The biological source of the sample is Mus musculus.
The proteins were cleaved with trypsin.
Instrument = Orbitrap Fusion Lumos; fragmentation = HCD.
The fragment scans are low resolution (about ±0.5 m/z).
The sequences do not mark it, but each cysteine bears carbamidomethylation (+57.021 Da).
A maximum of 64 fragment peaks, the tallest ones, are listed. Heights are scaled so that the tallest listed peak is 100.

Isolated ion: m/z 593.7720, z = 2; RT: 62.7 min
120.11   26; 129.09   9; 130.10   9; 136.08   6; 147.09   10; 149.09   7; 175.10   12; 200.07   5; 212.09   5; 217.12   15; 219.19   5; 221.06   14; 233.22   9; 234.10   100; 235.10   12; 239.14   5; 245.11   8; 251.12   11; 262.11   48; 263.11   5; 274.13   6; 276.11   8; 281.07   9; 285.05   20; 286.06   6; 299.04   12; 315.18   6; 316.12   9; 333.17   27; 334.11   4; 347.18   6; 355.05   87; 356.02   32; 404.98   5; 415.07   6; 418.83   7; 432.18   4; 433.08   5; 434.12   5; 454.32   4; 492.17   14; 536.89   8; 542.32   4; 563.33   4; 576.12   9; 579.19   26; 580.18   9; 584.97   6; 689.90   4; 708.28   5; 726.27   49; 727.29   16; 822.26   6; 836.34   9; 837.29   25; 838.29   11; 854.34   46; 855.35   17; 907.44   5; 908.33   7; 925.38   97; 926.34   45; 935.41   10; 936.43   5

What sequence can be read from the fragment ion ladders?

The precursor appears at m/z 593.7720 with charge 2+; its neutral mass is 1185.529 Da.

The y ions, taken from the C-terminus, build up from water plus a proton (19.018):
y1 147.09: +128.07 = K/Q
y2 276.11: +129.02 = E
y4 492.17: +216.06 = maybe D + T, or E + S; order not shown
y5 579.19: +87.02 = S
y6 726.27: +147.08 = F
y7 854.34: +128.07 = K/Q
y8 925.38: +71.04 = A
Delta (MH+ - last y): 261.16 = maybe C(+57.02) + T, or F + N, or M(+15.99) + N; order not shown

b series | from N-terminus | start H+ (1.007):
b2 262.11: +261.10 = maybe C(+57.02) + T, or F + N, or M(+15.99) + N; order not shown
b3 333.17: +71.06 = A

From these steps alone: <gap 261.10>A(K/Q)FS<gap 216.06>E(K/Q).

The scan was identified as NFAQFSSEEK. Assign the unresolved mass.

261.10 Da is NF, whose residues add up to 261.111.
216.06 Da is SE, whose residues add up to 216.075.
The whole peptide comes to 1185.530 Da, against 1185.529 measured.

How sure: almost certain
Peak annotations:
| m/z | ion |
|---|---|
| 234.10 | a2 |
| 925.38 | y8 |
| 726.27 | y6 |
| 262.11 | b2 |
| 854.34 | y7 |
| 926.34 | y8 iso1 |
| 333.17 | b3 |
| 120.11 | F immonium |
| 579.19 | y5 |
| 837.29 | y7-17 |
| 855.35 | y7 iso1 |
| 727.29 | y6 iso1 |
| 492.17 | y4 |
| 838.29 | y7-17 iso1 |
| 147.09 | y1 |
| 316.12 | b3-17 |
| 836.34 | y7-18 |
| 580.18 | y5 iso1 |
| 281.07 | y5-18^2+ |
| 129.09 | y1-18 |
| 536.89 | y9^2+ |
| 245.11 | b2-17 |
| 276.11 | y2 |
| 908.33 | y8-17 |
| 315.18 | b3-18 |
| 907.44 | y8-18 |
| 433.08 | a4 |
| 708.28 | y6-18 |